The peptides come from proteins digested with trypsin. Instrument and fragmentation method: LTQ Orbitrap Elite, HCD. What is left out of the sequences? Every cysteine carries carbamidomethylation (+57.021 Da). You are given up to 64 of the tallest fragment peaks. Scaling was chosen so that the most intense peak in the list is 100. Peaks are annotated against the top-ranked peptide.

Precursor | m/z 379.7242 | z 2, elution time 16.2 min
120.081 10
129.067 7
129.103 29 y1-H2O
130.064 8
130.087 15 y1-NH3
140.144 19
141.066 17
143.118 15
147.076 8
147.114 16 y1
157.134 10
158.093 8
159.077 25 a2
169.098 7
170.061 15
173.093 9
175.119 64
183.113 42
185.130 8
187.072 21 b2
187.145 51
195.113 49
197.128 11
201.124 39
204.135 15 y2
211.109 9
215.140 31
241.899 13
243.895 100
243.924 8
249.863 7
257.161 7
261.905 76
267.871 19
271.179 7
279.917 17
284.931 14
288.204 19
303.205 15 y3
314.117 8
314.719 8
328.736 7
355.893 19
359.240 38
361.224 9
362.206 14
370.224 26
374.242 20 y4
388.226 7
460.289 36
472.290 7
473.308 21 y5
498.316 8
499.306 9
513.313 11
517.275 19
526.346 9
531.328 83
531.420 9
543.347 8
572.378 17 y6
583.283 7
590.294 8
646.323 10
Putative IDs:
1. GEVVAVGK (very likely)
Formula: C33H59N9O11 | Calculated monoisotopic mass: 757.4334 Da | Matched intensity: 15% | Order taken from the database: G1-E2